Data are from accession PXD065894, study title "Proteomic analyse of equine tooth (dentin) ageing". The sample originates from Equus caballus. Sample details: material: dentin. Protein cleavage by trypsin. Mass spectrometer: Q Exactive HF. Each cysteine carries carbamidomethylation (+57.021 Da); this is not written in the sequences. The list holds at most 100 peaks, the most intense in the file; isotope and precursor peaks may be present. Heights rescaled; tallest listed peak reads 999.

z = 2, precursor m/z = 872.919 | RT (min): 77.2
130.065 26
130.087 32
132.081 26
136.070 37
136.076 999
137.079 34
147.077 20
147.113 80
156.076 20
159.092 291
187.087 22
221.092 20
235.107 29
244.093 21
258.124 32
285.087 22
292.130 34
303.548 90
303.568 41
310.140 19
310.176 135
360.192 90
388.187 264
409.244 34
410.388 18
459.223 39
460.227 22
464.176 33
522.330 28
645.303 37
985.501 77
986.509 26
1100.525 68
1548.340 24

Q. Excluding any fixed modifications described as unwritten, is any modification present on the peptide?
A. Yes. Mods: cyclisation to pyroglutamate on the N-terminus.

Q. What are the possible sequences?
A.
  (-17.03)-QLYAWDDGYQIVYK - 99%

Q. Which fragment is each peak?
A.
Y immonium 136.076
W immonium 159.092
b3 388.187
y2 310.176
a3 360.192
y1 147.113
y8 985.501
y9 1100.525
b4 459.223
b5 645.303
Y immonium M+1 137.079
y3 409.244
internal-YQ 292.130
internal-DGYQ 464.176
internal-AW 258.124
y1-NH3 130.087
internal-YA 235.107
y4 522.330
y8 M+1 986.509
b4 M+1 460.227
internal-GY 221.092

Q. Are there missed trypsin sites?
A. Zero missed sites.

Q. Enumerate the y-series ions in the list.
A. y1, y2, y3, y4, y8 and y9.